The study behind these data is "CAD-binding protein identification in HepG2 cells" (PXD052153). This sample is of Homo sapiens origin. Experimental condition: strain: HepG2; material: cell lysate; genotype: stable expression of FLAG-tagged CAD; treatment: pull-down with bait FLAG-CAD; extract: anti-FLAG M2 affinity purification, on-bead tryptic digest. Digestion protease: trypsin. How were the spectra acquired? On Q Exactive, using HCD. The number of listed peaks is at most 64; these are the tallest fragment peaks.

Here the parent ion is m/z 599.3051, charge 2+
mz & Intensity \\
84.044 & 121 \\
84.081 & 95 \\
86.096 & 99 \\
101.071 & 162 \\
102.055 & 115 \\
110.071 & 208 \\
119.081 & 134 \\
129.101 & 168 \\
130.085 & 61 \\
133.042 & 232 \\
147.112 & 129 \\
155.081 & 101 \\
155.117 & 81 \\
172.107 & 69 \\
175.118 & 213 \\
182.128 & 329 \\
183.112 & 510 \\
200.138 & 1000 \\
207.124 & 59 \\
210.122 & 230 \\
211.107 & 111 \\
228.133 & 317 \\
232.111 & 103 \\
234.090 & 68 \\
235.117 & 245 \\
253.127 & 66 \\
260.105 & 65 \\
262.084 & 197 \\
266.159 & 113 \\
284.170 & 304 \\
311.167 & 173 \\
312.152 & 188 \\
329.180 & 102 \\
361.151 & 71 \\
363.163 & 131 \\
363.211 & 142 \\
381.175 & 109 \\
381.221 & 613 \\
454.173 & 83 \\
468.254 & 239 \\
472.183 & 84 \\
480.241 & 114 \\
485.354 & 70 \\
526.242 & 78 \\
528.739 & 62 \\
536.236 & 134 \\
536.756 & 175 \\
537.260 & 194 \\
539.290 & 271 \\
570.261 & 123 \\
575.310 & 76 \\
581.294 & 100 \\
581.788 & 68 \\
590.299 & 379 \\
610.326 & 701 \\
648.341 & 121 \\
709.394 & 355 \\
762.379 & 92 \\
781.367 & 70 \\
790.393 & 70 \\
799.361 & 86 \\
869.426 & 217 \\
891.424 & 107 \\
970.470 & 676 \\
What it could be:
1. QVTC[Carbamidomethyl]VAASPHK (confidence 99%)
Molecular formula: C50H84N16O16S | Intensity explained: 69% | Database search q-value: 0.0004 | Protein match: Methylosome protein WDR77 (WDR77, Q9BQA1) | Residues: 169-179 | Organism: Homo sapiens | Measured neutral mass: 1196.596 Da | Order taken from the database: Q1-V2
Assigned peaks: imm. Q-NH3 = 84.04, imm. K-NH3 = 84.08, a1 = 101.07, imm. H = 110.07, y1-H2O = 129.10, y1-NH3 = 130.09, imm. C(cam) = 133.04, y1 = 147.11, a2 = 200.14, int. PH-CO = 207.12, b2-H2O = 210.12, b2-NH3 = 211.11, b2 = 228.13, int. C[Carbamidomethyl]V-CO = 232.11, int. TC[Carbamidomethyl]-CO = 234.09, int. PH = 235.12, int. C[Carbamidomethyl]V = 260.11, int. TC[Carbamidomethyl] = 262.08, y2-H2O = 266.16, y2 = 284.17, b3-H2O = 311.17, b3-NH3 = 312.15, b3 = 329.18, int. VTC[Carbamidomethyl] = 361.15, y3-H2O = 363.21, y3 = 381.22, y4 = 468.25, b4-NH3 = 472.18, y5 = 539.29, b5-H2O = 570.26, prec-H2O 2+ = 590.30, y6 = 610.33, y7 = 709.39, y8 = 869.43, y9 = 970.47